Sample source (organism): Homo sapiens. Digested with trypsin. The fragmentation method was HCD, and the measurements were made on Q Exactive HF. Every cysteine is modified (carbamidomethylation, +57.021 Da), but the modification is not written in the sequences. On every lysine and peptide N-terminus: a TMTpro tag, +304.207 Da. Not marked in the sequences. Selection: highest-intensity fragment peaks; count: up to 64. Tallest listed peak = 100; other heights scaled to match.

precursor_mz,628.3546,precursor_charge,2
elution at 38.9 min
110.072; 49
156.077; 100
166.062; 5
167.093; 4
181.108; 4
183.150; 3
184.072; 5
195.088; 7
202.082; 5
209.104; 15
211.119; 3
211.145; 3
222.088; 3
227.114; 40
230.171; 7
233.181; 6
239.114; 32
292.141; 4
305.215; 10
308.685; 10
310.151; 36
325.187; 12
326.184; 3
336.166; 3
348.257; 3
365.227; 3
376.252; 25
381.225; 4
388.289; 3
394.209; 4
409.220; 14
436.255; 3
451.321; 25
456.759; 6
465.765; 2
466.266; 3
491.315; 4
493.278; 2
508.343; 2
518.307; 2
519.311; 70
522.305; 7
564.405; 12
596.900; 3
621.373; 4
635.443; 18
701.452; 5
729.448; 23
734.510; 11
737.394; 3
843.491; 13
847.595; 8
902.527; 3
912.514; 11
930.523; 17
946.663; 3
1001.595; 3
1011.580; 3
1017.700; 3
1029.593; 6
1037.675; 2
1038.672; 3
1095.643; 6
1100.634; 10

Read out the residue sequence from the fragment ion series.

From precursor m/z 628.3546 and charge 2+, the neutral mass comes to 1254.695 Da.

The y series is read from the C-terminus and starts from water plus a proton (19.018):
y1 156.077: +137.059 = H
y2 227.114: +71.037 = A
y3 326.184: +99.070 = V
y 737.394: +411.210 = an unread stretch
Beyond the last y ion, up to the whole peptide (MH+): 518.31 = maybe D + V, after taking off the terminal +304.21; order not shown

b ladder, read from the N-terminal end, beginning with a proton (1.007):
b1 376.252: +375.245 = A with the terminal +304.21
b2 519.311: +143.059 = E(+14.02)
b4 729.448: +210.137 = maybe L/I + P; order not shown
b5 843.491: +114.043 = N
b6 930.523: +87.032 = S
b7 1029.593: +99.070 = V
b8 1100.634: +71.041 = A
What remains between the final b ion and the whole peptide (MH+, less water)? 137.06 = H

Partial sequence: AE[+14.0157][gap 210.137]NSVAH.

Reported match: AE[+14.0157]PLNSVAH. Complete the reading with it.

210.137 Da is PL, whose residues add up to 210.137.
Its calculated mass is 1254.689 Da, and the precursor gives 1254.695.

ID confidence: 0.90
Identified fragments: {"y1": 156.08, "y2": 227.11, "y3": 326.18, "y7": 737.39, "b1": 376.25, "b2": 519.31, "b4": 729.45, "b5": 843.49, "b6": 930.52, "b7": 1029.59, "b8": 1100.63, "y2-H2O": 209.10, "b6-H2O": 912.51, "b7-H2O": 1011.58, "a1": 348.26, "a2": 491.32, "a4": 701.45, "a6": 902.53, "a7": 1001.60, "internal PL-CO": 183.15, "internal NS-H2O": 184.07, "internal NS": 202.08, "internal PL": 211.15, "internal PLN": 325.19, "imm. H": 110.07, "cleaved tag": 305.22}